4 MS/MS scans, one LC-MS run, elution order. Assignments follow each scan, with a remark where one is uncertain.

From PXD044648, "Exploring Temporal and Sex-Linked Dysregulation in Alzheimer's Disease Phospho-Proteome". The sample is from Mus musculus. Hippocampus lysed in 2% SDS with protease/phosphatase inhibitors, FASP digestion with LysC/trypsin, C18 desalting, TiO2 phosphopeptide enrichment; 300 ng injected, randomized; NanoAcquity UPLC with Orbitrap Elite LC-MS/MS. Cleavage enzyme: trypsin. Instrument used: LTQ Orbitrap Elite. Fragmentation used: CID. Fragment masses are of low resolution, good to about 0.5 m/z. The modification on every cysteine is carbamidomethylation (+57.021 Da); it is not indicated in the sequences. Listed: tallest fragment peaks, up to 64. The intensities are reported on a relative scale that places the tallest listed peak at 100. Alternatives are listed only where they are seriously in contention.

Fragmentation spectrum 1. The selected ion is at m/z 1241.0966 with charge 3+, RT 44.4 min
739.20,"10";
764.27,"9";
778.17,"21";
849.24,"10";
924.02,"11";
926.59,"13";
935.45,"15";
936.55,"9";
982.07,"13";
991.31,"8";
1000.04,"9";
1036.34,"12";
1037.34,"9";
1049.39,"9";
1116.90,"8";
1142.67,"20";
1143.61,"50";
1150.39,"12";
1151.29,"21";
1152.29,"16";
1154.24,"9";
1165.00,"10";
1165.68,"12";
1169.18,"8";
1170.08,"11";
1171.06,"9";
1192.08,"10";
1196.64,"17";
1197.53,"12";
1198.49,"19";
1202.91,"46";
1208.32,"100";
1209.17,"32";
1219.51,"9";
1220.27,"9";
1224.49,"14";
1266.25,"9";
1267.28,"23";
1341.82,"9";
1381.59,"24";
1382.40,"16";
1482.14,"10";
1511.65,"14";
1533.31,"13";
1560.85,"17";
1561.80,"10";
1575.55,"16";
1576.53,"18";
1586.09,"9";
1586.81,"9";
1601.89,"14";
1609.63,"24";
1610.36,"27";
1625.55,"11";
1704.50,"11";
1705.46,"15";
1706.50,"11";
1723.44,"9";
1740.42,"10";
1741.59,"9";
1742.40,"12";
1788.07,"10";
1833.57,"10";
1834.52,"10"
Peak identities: y6 778.17, y8 +EE 1036.34, y9 +D 1151.29, y10 +D 1266.25, y13 +DED 1625.55, y14 +D 1740.42, y15++ +E 935.45, y16++ +E 1000.04, y21++ 1341.82, b10-H2O 1150.39, b13-H2O 1575.55, b13-NH3 1576.53, b14-H2O 1704.50, b14-NH3 1705.46, b15-H2O 1833.57, y25++ or y26-H3PO4++ 1560.85, y26++ or b27-H3PO4++ 1609.63, y14-NH3 or b28++ 1723.44, p-H3PO4+++ 1208.32, y8 isotope 1037.34, y9 isotope 1152.29, b14-NH3 isotope 1706.50, y14 isotope 1741.59, b15-H2O isotope 1834.52
Ranked matches:
1. EPEM[Oxidation]PGPREES[Phospho]EEEEEDDEDDDEEDEEEEK selected as M+1 (fairly confident, 90%)
Theoretical neutral mass: 3719.2633 Da
Protein match: Protein DEK (Dek, Q7TNV0)
Residues: 23-52
Measured neutral mass: 3720.268 Da (M+1 peak)
Residues the ladder does not order: E1-E9, E10-E14, D18-D20, D25-K30

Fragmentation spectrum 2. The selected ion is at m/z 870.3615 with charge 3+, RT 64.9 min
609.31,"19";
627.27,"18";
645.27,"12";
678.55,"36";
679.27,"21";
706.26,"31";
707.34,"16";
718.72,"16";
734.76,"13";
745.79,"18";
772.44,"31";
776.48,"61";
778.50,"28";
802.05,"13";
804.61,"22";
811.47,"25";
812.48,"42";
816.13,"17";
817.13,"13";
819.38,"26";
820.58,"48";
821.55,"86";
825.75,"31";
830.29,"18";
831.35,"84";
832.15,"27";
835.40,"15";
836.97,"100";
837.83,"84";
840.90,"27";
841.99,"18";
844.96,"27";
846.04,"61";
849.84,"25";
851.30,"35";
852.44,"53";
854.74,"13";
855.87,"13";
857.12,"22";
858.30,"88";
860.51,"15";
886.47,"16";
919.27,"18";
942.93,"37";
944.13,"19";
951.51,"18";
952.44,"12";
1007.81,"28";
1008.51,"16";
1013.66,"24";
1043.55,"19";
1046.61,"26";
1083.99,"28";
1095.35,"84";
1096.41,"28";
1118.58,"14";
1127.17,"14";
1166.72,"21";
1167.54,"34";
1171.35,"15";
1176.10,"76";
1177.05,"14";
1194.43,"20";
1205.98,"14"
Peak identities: y6 706.26, y7 +I 819.38, y16++ 951.51, y18++ +AL 1043.55, y21++ +PPA 1176.10, b16++ 844.96
Ranked matches:
1. GSLPPAALES[Phospho]SDS[Phospho]TNTTIEDEDAK selected as M+1 (doubtful, 15%)
2. GSLPPAALESS[Phospho]DS[Phospho]TNTTIEDEDAK selected as M+1 (doubtful, 10%)
3. GSLPPAALES[Phospho]SDST[Phospho]NTTIEDEDAK selected as M+1 (doubtful, 10%)
4. GSLPPAALES[Phospho]S[Phospho]DSTNTTIEDEDAK selected as M+1 (doubtful, 10%)
Measured neutral mass: 2608.063 Da (M+1 peak)

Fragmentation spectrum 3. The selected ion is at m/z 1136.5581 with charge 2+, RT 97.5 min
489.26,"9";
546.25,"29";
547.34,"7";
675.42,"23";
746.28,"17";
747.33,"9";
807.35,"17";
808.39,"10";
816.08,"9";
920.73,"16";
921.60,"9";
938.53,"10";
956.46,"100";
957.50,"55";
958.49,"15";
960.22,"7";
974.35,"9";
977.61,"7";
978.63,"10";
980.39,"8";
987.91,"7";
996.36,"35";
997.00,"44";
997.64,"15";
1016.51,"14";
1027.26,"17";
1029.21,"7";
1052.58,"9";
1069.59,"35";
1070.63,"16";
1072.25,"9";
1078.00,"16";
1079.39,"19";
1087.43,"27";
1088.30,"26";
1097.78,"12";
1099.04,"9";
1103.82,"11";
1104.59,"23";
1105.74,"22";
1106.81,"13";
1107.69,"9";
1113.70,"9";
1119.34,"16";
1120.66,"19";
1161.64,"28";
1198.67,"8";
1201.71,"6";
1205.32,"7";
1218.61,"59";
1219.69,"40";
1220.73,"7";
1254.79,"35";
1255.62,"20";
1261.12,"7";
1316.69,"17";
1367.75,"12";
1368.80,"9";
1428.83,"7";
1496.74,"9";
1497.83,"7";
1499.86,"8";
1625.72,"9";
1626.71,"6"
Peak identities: y4 489.26, y5 +G 546.25, y6 +E 675.42, y7 +A 746.28, y9 +PL 956.46, y10 +L 1069.59, y12 +GQ 1254.79, y13 +L 1367.75, y14 +E 1496.74, y15 +E 1625.72, y19++ 997.00, b12 1316.69, y9-H2O 938.53, y10-NH3 1052.58, b8-H3PO4 807.35, b10-H3PO4 977.61, b12-H3PO4 1218.61, b14-H3PO4 1428.83, b15-H3PO4 1499.86, y5 isotope 547.34, y7 isotope 747.33, b8-H3PO4 isotope 808.39, y9 isotope 957.50, y10 isotope 1070.63, b12-H3PO4 isotope 1219.69, y12 isotope 1255.62, y13 isotope 1368.80, y14 isotope 1497.83, y15 isotope 1626.71
Ranked matches:
1. S[Phospho]LPLGVEELGQLPLAEGPCGR (confident, 99%)
Theoretical neutral mass: 2271.0970 Da
Precursor error: +2.0 ppm
Protein match: Regulator of G-protein signaling 14 (Rgs14, P97492)
Residues: 218-238
Measured neutral mass: 2271.102 Da
Residues the ladder does not order: S1-L2, P3-V6, G10-Q11, P13-L14, P18-R21

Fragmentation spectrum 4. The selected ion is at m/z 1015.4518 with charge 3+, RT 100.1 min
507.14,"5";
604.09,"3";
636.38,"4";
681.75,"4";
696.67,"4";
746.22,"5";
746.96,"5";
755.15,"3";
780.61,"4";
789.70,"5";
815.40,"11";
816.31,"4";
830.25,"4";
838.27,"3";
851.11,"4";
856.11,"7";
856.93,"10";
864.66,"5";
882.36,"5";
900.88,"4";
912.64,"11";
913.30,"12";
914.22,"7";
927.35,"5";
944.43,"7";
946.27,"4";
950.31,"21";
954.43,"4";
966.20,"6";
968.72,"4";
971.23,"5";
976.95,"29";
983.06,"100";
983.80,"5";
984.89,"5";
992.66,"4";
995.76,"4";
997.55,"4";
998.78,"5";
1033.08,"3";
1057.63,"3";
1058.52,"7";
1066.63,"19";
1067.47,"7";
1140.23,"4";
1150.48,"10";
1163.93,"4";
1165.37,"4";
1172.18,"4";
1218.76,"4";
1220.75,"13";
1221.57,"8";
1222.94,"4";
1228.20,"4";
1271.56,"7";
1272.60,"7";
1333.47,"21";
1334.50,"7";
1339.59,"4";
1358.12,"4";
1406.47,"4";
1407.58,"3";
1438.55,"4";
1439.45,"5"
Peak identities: y5 507.14, y8 +DFL 882.36, y11 +PYE 1271.56, y12 +S[Phospho] 1438.55, y19++ 1066.63, y21++ +RS[Phospho] 1228.20, b6 746.22, b7 +S[Phospho] 913.30, b7-H3PO4 815.40, b14-H3PO4++ 755.15, b15-H3PO4++ 838.27, b18-H3PO4++ 1033.08, b20-H3PO4++ 1163.93, y16++ or b8-H3PO4 912.64, b21-H3PO4++ or b10 1220.75, b11 or y23++ 1333.47, p-H3PO4+++ 983.06, b7-H3PO4 isotope 816.31, b7 isotope 914.22
Ranked matches:
1. VLS[Phospho]PLRS[Phospho]PPLLGSES[Phospho]PYEDFLSADSK (leaning, 70%)
2. VLS[Phospho]PLRS[Phospho]PPLLGS[Phospho]ESPYEDFLSADSK (doubtful, 10%)
Protein match: Microtubule-associated protein 1B (Map1b, P14873)
Residues: 1389-1414
Measured neutral mass: 3043.334 Da